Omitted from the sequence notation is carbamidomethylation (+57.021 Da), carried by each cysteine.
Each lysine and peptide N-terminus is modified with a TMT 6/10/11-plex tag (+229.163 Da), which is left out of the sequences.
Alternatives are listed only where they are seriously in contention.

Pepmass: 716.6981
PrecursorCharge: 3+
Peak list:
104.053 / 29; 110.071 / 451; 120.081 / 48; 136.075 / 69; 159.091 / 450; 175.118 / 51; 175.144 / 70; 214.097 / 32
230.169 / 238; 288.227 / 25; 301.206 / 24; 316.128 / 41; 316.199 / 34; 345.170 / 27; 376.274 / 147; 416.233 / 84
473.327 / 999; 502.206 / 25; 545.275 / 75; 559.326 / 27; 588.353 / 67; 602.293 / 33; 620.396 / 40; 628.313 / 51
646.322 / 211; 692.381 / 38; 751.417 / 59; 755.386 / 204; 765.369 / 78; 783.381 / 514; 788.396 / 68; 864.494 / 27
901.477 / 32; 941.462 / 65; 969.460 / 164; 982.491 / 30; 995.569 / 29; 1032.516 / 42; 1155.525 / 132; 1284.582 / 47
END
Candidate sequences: {"ADETHWWELYDPK": "confident, 99%"}
Modifications: only the fixed ones
Elemental formula: C95[13C]8H144N20[15N]2O28
Calculated monoisotopic mass: 2147.0730 Da
Share of listed intensity explained: 84%
Order not shown by the fragments: W7-E8
What each peak is: 376.27 (y1), 473.33 (y2), 588.35 (y3), 751.42 (y4), 864.49 (y5), 301.21 (b1), 416.23 (b2), 545.28 (b3), 646.32 (b4), 783.38 (b5), 969.46 (b6), 1284.58 (b8), 628.31 (b4-H2O), 765.37 (b5-H2O), 755.39 (a5), 941.46 (a6), 316.13 (internal WE), 502.21 (internal WWE), 110.07 (H immonium), 136.08 (Y immonium), 159.09 (W immonium), 230.17 (tag ion)

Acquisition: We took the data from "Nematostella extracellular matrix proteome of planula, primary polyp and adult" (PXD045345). Species: Nematostella vectensis. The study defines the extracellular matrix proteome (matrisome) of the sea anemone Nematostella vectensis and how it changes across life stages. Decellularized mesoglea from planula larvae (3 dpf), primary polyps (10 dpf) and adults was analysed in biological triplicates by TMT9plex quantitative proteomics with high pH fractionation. Sample details: material: decellularized mesoglea (extracellular matrix). Digestion protease: trypsin. Run on Q Exactive.